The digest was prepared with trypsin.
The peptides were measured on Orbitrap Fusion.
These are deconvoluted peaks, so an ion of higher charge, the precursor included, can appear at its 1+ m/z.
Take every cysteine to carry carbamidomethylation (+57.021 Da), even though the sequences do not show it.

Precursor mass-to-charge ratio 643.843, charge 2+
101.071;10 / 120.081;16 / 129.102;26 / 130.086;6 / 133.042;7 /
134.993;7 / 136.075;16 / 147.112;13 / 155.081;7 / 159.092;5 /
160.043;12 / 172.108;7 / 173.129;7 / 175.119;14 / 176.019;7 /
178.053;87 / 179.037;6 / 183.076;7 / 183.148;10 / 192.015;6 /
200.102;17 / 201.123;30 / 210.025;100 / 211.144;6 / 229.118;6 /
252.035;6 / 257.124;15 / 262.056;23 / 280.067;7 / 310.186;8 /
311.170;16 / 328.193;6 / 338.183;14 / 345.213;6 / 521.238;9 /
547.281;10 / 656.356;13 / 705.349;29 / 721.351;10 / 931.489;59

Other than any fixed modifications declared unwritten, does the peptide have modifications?
No modifications to list.

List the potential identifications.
{"QAGVPLTVCVDK": 0.99}

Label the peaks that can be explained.
m/z 101.071: a1
m/z 129.102: y1-H2O
m/z 130.086: y1-NH3
m/z 133.042: immonium C(cam)
m/z 147.112: y1
m/z 172.108: a2
m/z 183.076: b2-NH3
m/z 200.102: b2
m/z 257.124: b3
m/z 338.183: b4-H2O
m/z 521.238: y4
m/z 721.351: y6
m/z 931.489: y8

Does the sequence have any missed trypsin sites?
None.

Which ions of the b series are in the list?
b2 and b3.

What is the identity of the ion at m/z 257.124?
For m/z 257.124, the assignment is b3: the first 3 residues (QAG), charge 1+.